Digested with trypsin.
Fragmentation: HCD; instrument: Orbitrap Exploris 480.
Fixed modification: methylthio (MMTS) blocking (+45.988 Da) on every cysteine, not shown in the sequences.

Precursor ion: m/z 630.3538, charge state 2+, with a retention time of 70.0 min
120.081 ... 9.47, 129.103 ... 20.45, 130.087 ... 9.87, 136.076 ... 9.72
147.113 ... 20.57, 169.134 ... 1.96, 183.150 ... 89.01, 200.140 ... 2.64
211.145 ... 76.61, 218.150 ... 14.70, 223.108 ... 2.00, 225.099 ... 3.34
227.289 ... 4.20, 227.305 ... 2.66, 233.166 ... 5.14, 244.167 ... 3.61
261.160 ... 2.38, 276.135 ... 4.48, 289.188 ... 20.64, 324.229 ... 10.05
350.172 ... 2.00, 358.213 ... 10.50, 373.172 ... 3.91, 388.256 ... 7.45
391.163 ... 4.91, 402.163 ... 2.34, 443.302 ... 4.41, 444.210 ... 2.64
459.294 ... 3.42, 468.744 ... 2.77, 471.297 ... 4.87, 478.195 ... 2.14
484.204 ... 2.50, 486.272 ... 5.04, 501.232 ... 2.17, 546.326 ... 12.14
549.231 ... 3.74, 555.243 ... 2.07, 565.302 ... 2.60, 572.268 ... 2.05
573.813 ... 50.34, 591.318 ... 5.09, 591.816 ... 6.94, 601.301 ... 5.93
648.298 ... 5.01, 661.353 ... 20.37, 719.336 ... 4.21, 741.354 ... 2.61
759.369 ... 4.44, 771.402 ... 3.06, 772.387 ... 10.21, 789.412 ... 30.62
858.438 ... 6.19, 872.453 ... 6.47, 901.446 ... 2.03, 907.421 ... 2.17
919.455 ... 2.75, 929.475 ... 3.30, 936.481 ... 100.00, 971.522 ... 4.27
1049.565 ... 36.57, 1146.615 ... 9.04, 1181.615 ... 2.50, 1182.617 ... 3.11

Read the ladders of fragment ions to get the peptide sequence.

Charge 2+ and m/z 630.3538 put the neutral mass of the precursor at 1258.693 Da.

Beginning at water plus a proton (19.018), read the y ions from the C-terminus:
y1 147.113: +128.095 = K
y2 218.150: +71.037 = A
y3 289.188: +71.038 = A
y4 388.256: +99.068 = V
y5 459.294: +71.038 = A
y6 546.326: +87.032 = S
y7 661.353: +115.027 = D
y8 789.412: +128.059 = Q
y9 936.481: +147.069 = F
y10 1049.565: +113.084 = L/I
y11 1146.615: +97.050 = P
Subtract the last y ion from the whole peptide (MH+): 113.09 = L/I

Reading from the N-terminal end, the b series starts at a proton (1.007):
b2 211.145: +210.138 = a gap consistent with L/I + P
b3 324.229: +113.084 = L/I
b4 471.297: +147.068 = F
b? 872.453: +401.156 = a gap, not read here
b? 971.522: +99.069 = V
Remainder from the last b ion to MH+ minus water: 270.17 = a gap, not read here

The peptide LPIFQDSAVAAK is the match, with a theoretical mass of 1258.692 Da. Telling L from I takes more than these masses.

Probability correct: 99%
Ion assignments: 147.113: y1+, 218.150: y2+, 289.188: y3+, 388.256: y4+, 459.294: y5+, 546.326: y6+, 661.353: y7+, 789.412: y8+, 936.481: y9+, 468.744: y9++, 1049.565: y10+, 1146.615: y11+, 573.813: y11++, 211.145: b2+, 324.229: b3+, 471.297: b4+, 872.453: b8+, 971.522: b9+, 129.103: y1-H2O+, 130.087: y1-NH3+, 200.140: y2-H2O+, 771.402: y8-H2O+, 772.387: y8-NH3+, 919.455: y9-NH3+, 565.302: y11-NH3++, 183.150: a2+, 443.302: a4+, 233.166: internal-IF-CO, 261.160: internal-IF, 276.135: internal-FQ, 358.213: internal-PIF, 373.172: internal-DSAV, 391.163: internal-FQD, 402.163: internal-QDSA, 478.195: internal-FQDS, 486.272: internal-PIFQ, 601.301: internal-PIFQD, 120.081: immonium F